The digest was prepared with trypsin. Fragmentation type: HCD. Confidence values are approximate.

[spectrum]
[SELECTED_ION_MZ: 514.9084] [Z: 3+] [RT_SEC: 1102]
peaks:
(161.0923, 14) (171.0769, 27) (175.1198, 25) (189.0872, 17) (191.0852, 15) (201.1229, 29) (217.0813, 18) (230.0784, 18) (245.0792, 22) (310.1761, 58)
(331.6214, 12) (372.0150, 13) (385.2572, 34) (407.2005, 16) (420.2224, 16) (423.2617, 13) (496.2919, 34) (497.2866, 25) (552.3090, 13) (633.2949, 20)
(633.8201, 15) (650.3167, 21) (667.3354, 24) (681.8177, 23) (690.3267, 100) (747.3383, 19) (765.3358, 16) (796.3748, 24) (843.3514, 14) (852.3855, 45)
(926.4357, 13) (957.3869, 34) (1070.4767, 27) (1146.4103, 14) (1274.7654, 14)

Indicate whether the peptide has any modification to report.
Nope.

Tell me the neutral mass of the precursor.
1541.703 Da, which is the difference m/z − 1.00728 multiplied by 3.

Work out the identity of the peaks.
310.1761 y2+ +YK
423.2617 y3+ +L
552.3090 y4+ +E
667.3354 y5+ +D
796.3748 y6+ +E
633.2949 y10++
690.3267 y11++ +N
747.3383 b6+
681.8177 y11-NH3++

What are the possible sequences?
#1 YNRPSEEDELYK	secure